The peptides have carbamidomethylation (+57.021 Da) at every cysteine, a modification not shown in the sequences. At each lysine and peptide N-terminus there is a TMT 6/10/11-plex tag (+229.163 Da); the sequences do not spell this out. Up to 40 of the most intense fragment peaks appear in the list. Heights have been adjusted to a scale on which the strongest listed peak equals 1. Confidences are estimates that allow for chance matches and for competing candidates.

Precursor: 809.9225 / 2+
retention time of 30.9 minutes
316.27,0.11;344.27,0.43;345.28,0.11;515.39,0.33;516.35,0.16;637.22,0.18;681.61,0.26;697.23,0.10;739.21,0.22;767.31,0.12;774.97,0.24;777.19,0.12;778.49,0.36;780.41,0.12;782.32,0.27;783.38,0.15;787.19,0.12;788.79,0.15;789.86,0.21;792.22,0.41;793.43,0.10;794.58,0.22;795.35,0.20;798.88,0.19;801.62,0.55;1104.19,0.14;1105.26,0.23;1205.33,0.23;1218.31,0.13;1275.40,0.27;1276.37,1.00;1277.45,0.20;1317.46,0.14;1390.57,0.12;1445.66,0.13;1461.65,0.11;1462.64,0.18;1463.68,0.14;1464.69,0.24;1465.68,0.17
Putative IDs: {"NPQQDYELVQR": "high, 90%"}
PTMs: only the fixed ones; Molecular formula: C67[13C]4H112N19[15N]O23; Calculated mass: 1617.8314 Da; Precursor mass error: -0.6 ppm; Bonds covered: 3 of 10; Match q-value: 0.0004; Taxon: Homo sapiens; Residues whose order the peaks leave open: P2-Q4, D5-E7, L8-R11
Peak annotations:
| m/z | ion |
|---|---|
| 316.27 | a_1 |
| 344.27 | b_1 |
| 515.39 | y_4 |
| 697.23 | b_4 |
| 794.58 | b_5-18 |

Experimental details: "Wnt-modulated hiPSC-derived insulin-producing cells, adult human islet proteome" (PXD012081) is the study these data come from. Sample origin: Homo sapiens. Cleavage enzyme: trypsin. Fragment spectra were generated by CID and measured on Orbitrap Fusion. Fragments were measured at unit resolution, so match them within 0.5 m/z.